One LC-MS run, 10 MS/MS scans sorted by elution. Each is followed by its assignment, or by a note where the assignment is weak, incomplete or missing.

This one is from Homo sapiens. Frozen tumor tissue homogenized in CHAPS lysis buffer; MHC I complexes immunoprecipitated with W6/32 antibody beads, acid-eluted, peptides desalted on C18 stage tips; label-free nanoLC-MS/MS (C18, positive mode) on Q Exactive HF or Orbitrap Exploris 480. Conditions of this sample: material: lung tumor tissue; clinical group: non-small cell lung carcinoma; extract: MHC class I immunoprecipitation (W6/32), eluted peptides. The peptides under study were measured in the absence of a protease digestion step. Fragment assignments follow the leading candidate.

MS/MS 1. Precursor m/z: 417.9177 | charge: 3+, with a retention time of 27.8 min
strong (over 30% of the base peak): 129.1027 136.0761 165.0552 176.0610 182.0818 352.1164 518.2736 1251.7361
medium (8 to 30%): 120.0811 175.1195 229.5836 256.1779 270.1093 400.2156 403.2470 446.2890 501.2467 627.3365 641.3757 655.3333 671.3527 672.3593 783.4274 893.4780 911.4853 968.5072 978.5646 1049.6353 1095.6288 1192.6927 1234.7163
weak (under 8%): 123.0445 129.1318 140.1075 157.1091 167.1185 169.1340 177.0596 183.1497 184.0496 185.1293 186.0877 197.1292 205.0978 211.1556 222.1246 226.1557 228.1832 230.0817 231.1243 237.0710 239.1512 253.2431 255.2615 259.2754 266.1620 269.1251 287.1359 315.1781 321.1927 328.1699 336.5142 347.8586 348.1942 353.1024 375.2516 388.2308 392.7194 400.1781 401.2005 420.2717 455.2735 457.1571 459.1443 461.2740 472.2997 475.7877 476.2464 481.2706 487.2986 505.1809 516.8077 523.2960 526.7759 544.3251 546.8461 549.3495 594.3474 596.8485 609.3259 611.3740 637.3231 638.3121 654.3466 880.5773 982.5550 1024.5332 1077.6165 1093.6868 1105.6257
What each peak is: 175.1195: y1 +R | 388.2308: y4 +GGV | 487.2986: y5 +V | 544.3251: y6 +G | 641.3757: y7 +P | 321.1927: y7++ | 982.5550: y10 +NAR | 1095.6288: y11 +L | 455.2735: b4 | 611.3740: b5 +R | 461.2740: b9++ | 978.5646: b10 +G | 1077.6165: b11 +V | 157.1091: y1-H2O | 594.3474: b5-NH3 | 481.2706: b10-NH3++ | 1049.6353: a11 | 1251.7361: parent
Putative peptide: RLNARPGVGGVR (confidence 90%)
Theoretical neutral mass: 1250.7320 Da
Mass error: -0.6 ppm
Protein: Polymerase delta-interacting protein 3 (POLDIP3, Q9BY77)
Neutral mass: 1250.731 Da
Probably mixed in: RVFDHKQGTY (3+), giving 182.0818: y1 | 256.1779: b2 | 403.2470: b3 | 518.2736: b4 | 655.3333: b5 | 783.4274: b6 | 911.4853: b7 | 968.5072: b8

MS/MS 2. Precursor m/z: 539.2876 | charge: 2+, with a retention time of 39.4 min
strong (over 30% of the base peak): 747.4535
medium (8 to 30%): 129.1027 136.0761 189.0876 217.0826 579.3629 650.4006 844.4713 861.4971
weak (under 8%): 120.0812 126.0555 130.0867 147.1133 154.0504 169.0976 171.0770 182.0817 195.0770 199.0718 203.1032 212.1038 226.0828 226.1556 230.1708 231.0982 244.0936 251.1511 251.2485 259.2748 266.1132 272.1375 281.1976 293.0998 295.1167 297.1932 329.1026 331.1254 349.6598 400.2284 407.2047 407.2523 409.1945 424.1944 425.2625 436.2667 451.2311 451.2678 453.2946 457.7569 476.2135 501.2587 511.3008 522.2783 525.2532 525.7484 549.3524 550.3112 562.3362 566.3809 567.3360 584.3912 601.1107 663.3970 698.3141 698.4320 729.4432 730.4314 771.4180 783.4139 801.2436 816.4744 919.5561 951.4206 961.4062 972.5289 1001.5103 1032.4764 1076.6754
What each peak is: 182.0817: y1 +Y | 451.2678: y3 +RL | 579.3629: y4 +K | 650.4006: y5 +A | 747.4535: y6 +P | 861.4971: y7 +N | 217.0826: b2 +SE | 331.1254: b3 +N | 783.4139: b7 | 562.3362: y4-NH3 | 730.4314: y6-NH3 | 844.4713: y7-NH3 | 972.5289: y8-H2O | 199.0718: b2-H2O | 189.0876: a2 | 169.0976: internal-PA | 212.1038: internal-NP | 226.0828: internal-EN-H2O | 244.0936: internal-EN | 297.1932: internal-PAK | 453.2946: internal-PAKR | 566.3809: internal-PAKRL | 136.0761: Y immonium
Putative peptide: SENPAKRLY (confidence 99%)
Theoretical neutral mass: 1076.5615 Da
Mass error: -0.8 ppm
Protein: 18S rRNA (guanine-N(7))-methyltransferase (BUD23, O43709)
Neutral mass: 1076.561 Da

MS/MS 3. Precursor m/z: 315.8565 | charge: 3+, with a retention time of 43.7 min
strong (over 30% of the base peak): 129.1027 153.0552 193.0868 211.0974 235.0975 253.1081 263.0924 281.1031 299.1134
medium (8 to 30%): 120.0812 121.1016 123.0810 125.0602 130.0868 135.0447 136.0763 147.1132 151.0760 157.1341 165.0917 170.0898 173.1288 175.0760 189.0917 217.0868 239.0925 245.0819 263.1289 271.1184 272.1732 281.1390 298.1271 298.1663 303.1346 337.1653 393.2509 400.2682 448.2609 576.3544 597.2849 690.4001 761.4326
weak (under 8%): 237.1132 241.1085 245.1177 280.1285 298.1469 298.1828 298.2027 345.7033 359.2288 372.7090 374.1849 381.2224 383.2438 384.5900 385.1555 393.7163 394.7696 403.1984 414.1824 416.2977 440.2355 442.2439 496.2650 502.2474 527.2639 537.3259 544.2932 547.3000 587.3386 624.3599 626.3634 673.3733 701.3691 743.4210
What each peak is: 147.1132: y1 +K | 448.2609: y4 +MGL | 576.3544: y5 +K | 690.4001: y6 +N | 345.7033: y6++ | 761.4326: y7 +A | 381.2224: y7++ | 129.1027: y1-H2O | 130.0868: y1-NH3 | 673.3733: y6-NH3 | 372.7090: y7-NH3++ | 157.1341: a2
Putative peptide: ALANKMGLK (confidence 90%)
Theoretical neutral mass: 944.5477 Da
Mass error: -0.1 ppm
Protein: Beclin-1 (BECN1, Q14457)
Neutral mass: 944.548 Da

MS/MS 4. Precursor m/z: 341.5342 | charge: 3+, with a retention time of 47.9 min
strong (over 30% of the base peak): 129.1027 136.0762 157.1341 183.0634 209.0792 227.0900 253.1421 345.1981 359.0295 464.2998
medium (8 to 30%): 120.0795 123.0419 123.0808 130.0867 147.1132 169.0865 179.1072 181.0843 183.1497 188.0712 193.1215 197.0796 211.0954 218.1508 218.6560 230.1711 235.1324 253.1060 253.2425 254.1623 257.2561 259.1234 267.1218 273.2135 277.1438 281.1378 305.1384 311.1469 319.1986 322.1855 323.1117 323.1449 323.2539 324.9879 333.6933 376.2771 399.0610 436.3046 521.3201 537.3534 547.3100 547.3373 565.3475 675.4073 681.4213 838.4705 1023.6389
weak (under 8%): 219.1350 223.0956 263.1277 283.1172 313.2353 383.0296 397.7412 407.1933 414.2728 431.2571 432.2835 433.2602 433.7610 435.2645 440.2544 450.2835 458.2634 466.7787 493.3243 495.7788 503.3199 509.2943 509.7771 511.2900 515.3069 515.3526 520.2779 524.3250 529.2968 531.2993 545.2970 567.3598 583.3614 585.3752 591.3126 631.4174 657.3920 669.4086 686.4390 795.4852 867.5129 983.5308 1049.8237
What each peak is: 147.1132: y1 +K | 218.1508: y2 +A | 319.1986: y3 +T | 432.2835: y4 +L | 547.3100: y5 +D | 675.4073: y6 +K | 838.4705: y7 +Y | 591.3126: b5 | 129.1027: y1-H2O | 130.0867: y1-NH3 | 414.2728: y4-H2O | 529.2968: y5-H2O | 657.3920: y6-H2O | 157.1341: a2 | 136.0762: Y immonium
Putative peptide: ALYKDLTAK (confidence 90%)
Theoretical neutral mass: 1021.5808 Da
Mass error: -0.0 ppm
Protein: Tetratricopeptide repeat protein 13 (TTC13, Q8NBP0)
Neutral mass: 1021.581 Da

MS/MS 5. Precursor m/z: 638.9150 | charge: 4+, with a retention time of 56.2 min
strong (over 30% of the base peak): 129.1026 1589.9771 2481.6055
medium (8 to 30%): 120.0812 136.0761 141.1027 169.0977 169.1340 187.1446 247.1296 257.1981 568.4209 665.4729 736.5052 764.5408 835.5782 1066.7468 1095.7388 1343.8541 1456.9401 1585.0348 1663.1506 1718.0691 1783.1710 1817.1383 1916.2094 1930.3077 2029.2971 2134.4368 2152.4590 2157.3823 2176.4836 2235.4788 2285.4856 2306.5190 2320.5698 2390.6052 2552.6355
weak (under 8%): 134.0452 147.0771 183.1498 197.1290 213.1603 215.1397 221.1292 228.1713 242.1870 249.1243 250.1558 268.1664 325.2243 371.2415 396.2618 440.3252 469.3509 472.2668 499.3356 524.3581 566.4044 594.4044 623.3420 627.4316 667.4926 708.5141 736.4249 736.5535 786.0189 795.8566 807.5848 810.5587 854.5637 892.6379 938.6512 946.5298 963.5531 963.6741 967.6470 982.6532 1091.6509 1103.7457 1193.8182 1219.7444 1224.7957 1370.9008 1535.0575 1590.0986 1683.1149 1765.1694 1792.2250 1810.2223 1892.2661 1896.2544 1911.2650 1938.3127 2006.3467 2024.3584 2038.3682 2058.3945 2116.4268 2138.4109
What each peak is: 134.0452: y1 +D | 247.1296: y2 +L | 623.3420: y5 +KFT | 736.4249: y6 +L | 963.5531: y8 +QV | 1091.6509: y9 +K | 1219.7444: y10 +K | 1589.9771: y14 | 1718.0691: y15 +K | 1817.1383: y16 +V | 1916.2094: y17 +V | 2029.2971: y18 +L | 2157.3823: y19 +K | 2285.4856: y20 +K | 2481.6055: y22 +PV | 169.0977: b2 +AP | 268.1664: b3 +V | 396.2618: b4 +K | 524.3581: b5 +K | 736.5052: b7 +LV | 835.5782: b8 +V | 963.6741: b9 +K | 1590.0986: b15 | 1930.3077: b18 +QVL | 2058.3945: b19 +K | 2306.5190: b21 +FT | 946.5298: y8-NH3 | 250.1558: b3-H2O | 594.4044: b12-H2O++ | 141.1027: a2 | 708.5141: a7 | 807.5848: a8 | 2552.6355: parent | 325.2243: internal-PVK | 371.2415: internal-KGGK | 440.3252: internal-KLVV | 469.3509: internal-VKKL | 566.4044: internal-PVKKL | 665.4729: internal-PVKKLV | 120.0812: F immonium
Putative peptide: APVKKLVVKGGKKKKQVLKFTLD (confidence 99%)
Theoretical neutral mass: 2551.6305 Da
Mass error: +0.1 ppm
Protein: Large ribosomal subunit protein eL22 (RPL22, P35268)
Neutral mass: 2551.631 Da

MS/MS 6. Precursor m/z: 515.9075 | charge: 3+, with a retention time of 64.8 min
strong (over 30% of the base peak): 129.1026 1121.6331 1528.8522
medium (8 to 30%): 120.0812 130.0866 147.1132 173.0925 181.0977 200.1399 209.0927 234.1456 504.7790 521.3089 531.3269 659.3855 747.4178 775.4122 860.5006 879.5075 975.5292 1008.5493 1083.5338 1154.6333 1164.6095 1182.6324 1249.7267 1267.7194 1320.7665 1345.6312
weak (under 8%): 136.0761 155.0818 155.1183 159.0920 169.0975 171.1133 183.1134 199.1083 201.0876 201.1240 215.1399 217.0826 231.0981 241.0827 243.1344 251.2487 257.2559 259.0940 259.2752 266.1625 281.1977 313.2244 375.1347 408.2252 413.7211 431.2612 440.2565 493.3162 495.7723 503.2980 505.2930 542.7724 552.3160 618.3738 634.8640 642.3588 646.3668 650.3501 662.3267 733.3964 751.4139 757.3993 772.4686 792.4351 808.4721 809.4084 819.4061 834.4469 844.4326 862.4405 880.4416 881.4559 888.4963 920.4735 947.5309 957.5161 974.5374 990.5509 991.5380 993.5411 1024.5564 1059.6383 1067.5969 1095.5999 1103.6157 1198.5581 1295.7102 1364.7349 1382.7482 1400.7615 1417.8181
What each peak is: nothing assigned
Putative peptide: unassigned
Neutral mass: 1544.701 Da

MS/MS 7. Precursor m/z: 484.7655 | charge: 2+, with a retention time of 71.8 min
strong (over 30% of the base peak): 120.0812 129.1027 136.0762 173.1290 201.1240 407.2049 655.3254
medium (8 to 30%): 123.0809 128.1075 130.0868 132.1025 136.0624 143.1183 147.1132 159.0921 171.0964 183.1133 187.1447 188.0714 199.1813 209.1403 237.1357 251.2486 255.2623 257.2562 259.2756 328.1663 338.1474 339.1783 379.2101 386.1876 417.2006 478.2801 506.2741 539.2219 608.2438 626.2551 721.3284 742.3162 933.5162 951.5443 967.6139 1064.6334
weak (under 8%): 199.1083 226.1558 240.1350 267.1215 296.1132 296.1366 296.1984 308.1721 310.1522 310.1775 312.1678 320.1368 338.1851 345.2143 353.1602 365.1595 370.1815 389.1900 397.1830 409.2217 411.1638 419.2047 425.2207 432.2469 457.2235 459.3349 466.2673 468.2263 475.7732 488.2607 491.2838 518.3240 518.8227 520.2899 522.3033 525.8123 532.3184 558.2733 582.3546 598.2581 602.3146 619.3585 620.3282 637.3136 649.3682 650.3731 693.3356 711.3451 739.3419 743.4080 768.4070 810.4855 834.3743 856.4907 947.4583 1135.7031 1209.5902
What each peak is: 386.1876: y3 +HVM | 457.2235: y4 +A | 558.2733: y5 +T | 655.3254: y6 +P | 328.1663: y6++ | 768.4070: y7 +I | 201.1240: b2 +VT | 637.3136: y6-H2O | 183.1133: b2-H2O | 296.1984: b3-H2O | 173.1290: a2
Putative peptide: VTIPTAHVM (confidence 95%)
Theoretical neutral mass: 967.5161 Da
Mass error: +0.4 ppm
Protein: Centrosomal protein of 85 kDa (CEP85, Q6P2H3)
Neutral mass: 967.516 Da

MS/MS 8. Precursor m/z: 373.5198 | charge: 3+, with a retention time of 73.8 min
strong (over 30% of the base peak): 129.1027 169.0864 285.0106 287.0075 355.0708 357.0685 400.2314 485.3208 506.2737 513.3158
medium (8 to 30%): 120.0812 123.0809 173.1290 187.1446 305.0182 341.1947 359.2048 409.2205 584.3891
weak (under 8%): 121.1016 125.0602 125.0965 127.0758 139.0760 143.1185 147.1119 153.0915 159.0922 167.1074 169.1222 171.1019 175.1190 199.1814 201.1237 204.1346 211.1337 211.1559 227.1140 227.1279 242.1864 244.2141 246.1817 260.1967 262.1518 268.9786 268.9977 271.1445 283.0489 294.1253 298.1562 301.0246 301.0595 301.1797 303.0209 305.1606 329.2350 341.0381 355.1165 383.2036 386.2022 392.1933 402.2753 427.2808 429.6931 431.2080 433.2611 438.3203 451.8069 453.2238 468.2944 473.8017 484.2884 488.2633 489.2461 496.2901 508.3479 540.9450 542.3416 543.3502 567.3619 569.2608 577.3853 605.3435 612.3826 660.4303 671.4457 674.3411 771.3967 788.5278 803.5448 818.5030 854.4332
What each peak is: 147.1119: y1 +K | 204.1346: y2 +G | 341.1947: y3 +H | 171.1019: y3++ | 488.2633: y4 +F | 674.3411: y5 +W | 771.3967: y6 +P | 386.2022: y6++ | 201.1237: b2 +SL | 129.1027: y1-H2O | 854.4332: y7-CH4SO | 173.1290: a2 | 120.0812: F immonium | 159.0922: W immonium
Putative peptide: SLM[+15.9949]PWFHGK (confidence 90%)
Theoretical neutral mass: 1117.5379 Da
Mass error: -0.3 ppm
Neutral mass: 1117.538 Da

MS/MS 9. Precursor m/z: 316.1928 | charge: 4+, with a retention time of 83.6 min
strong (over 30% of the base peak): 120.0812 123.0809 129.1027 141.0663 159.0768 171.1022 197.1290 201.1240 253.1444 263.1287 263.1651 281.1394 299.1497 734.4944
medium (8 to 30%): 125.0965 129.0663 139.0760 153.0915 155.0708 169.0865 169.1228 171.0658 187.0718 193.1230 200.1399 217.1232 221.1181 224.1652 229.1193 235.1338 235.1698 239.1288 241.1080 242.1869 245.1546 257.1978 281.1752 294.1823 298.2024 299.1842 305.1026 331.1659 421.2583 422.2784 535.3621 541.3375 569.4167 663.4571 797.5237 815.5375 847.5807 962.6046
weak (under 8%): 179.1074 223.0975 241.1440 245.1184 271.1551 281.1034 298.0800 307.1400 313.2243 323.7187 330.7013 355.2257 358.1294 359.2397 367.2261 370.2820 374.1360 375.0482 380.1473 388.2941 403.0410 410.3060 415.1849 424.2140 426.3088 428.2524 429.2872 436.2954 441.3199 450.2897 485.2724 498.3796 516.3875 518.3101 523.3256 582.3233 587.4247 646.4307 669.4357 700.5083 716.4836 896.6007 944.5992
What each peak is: 294.1823: y2 +KF | 422.2784: y3 +K | 535.3621: y4 +L | 663.4571: y5 +K | 734.4944: y6 +A | 847.5807: y7 +L | 962.6046: y8 +D | 187.0718: b2 +GE | 415.1849: b4 +ID | 646.4307: y5-NH3 | 323.7187: y5-NH3++ | 944.5992: y8-H2O | 159.0768: a2 | 421.2583: parent+++ | 120.0812: F immonium
Putative peptide: GEIDLAKLKKF (confidence 99%)
Theoretical neutral mass: 1260.7442 Da
Mass error: -1.6 ppm
Protein: DNA replication licensing factor MCM5 (MCM5, P33992)
Neutral mass: 1260.742 Da

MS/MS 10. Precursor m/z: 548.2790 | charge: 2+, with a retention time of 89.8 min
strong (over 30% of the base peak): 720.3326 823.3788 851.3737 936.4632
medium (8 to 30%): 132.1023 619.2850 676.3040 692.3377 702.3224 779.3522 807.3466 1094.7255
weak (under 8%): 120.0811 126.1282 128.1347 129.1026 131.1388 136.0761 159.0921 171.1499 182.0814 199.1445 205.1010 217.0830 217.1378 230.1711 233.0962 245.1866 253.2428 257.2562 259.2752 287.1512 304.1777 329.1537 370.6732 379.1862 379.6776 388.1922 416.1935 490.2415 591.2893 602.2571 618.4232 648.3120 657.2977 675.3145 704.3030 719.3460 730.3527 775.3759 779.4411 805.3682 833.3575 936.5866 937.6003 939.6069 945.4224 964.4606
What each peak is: 132.1023: y1 +L | 245.1866: y2 +I | 304.1777: b2 +FR | 490.2415: b4 +EG | 619.2850: b5 +E | 720.3326: b6 +T | 851.3737: b7 +M | 964.4606: b8 +I | 287.1512: b2-NH3 | 416.1935: b3-NH3 | 602.2571: b5-NH3 | 702.3224: b6-H2O | 833.3575: b7-H2O | 591.2893: a5 | 692.3377: a6 | 823.3788: a7 | 936.4632: a8 | 120.0811: F immonium
Putative peptide: FREGETMIL (confidence 98%)
Theoretical neutral mass: 1094.5430 Da
Mass error: +0.4 ppm
Protein: U4/U6.U5 tri-snRNP-associated protein 1 (SART1, O43290)
Neutral mass: 1094.543 Da